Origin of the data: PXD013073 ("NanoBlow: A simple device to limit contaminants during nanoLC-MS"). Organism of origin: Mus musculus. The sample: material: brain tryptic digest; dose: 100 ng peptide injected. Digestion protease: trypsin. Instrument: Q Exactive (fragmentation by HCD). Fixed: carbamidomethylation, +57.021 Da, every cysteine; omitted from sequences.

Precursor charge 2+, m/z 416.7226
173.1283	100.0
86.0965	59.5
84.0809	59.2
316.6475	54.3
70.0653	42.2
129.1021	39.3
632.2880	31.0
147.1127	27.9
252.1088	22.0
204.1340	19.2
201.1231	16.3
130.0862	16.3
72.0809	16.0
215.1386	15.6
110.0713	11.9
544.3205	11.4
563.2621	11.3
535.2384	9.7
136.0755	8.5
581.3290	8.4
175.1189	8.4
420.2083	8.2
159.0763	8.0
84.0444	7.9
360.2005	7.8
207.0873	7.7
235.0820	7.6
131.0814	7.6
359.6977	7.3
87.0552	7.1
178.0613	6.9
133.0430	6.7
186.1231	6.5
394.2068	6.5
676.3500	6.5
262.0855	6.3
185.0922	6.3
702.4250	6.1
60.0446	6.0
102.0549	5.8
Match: KCAINAR
Confidence in the match: leaning, 65%
Not ruled out: none found
Neutral mass: 831.431 Da
Assignments:
| m/z | ion |
|---|---|
| 175.1189 | y1 |
| 360.2005 | y3 |
| 544.3205 | y5 |
| 84.0809 | immonium K-NH3 |
| 86.0965 | immonium L/I |
| 87.0552 | immonium N |
| 133.0430 | immonium C(cam) |